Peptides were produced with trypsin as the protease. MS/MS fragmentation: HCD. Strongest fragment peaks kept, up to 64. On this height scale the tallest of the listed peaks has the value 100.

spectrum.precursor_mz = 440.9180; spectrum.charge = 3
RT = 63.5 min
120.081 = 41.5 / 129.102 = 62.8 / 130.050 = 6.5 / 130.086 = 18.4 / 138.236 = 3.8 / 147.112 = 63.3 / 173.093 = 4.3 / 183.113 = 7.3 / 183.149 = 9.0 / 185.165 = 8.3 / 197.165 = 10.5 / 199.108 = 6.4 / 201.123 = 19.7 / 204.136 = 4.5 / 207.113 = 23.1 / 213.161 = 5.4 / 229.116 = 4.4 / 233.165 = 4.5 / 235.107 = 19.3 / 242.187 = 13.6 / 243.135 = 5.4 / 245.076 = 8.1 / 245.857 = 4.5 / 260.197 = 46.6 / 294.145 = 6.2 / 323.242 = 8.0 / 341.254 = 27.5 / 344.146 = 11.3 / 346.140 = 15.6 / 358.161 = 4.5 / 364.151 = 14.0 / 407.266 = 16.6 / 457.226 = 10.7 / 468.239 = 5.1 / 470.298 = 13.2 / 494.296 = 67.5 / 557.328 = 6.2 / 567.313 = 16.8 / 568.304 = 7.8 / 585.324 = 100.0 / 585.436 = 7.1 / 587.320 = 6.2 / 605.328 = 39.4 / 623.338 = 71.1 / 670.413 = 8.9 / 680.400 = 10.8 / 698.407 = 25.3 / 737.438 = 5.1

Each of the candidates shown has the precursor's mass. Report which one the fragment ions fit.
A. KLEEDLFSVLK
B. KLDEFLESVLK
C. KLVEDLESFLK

Option: C; peptide: KLVEDLESFLK. The number of matched b and y ions is 3 for A, 3 for B and 11 for C.

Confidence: near certain, 99%
Matched peaks:
b5+: 585.32
y5+: 623.34
y4+: 494.30
y1+: 147.11
y1-H2O+: 129.10
y2+: 260.20
imm. F: 120.08
y5-H2O+: 605.33
b3+: 341.25
b6+: 698.41
int(SF-CO): 207.11
int(VE-CO): 201.12
int(SF): 235.11
y1-NH3+: 130.09
b5-H2O+: 567.31
y3+: 407.27
int(ESF-H2O): 346.14
int(ESF): 364.15
b2+: 242.19
b4+: 470.30
int(VED): 344.15
b6-H2O+: 680.40
int(LVED): 457.23
a6+: 670.41
int(LV-CO): 185.17
int(ED): 245.08
b3-H2O+: 323.24
b5-NH3+: 568.30
a5+: 557.33
int(LE): 243.14
int(LV): 213.16
y3++: 204.14
int(EDL): 358.16
int(VE): 229.12